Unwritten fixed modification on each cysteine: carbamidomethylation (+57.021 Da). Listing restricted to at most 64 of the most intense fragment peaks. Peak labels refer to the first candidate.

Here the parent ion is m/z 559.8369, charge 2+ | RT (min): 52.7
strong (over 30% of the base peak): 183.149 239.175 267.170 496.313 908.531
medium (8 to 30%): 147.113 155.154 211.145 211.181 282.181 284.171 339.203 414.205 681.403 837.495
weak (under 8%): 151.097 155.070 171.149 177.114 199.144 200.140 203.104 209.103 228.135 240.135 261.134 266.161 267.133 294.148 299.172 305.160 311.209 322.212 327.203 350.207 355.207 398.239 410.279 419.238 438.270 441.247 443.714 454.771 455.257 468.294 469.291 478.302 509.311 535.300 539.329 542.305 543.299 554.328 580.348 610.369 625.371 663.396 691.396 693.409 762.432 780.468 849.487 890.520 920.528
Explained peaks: y1 147.113 | a2 171.149 | b2 199.144 | y2-H2O 266.161 | y2 284.171 | b4 327.203 | y3 355.207 | y4 468.294 | y5 539.329 | b7 580.348 | y7 693.409 | y9 849.487 | y10 920.528
Top candidate: VVAGVAT(-18.01)ALAHK
Estimated confidence: speculative
Measured neutral mass: 1117.659 Da

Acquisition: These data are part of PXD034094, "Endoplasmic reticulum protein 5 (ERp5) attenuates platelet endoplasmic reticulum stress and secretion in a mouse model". Source organism: Mus musculus. Sample details: genotype: wild type; material: platelet releasate; treatment: thrombin 0.5 U/ml; time: 5 min; sex: male. Enzyme used for proteolysis: trypsin. For these measurements the instrument was Q Exactive HF and fragmentation was done by HCD.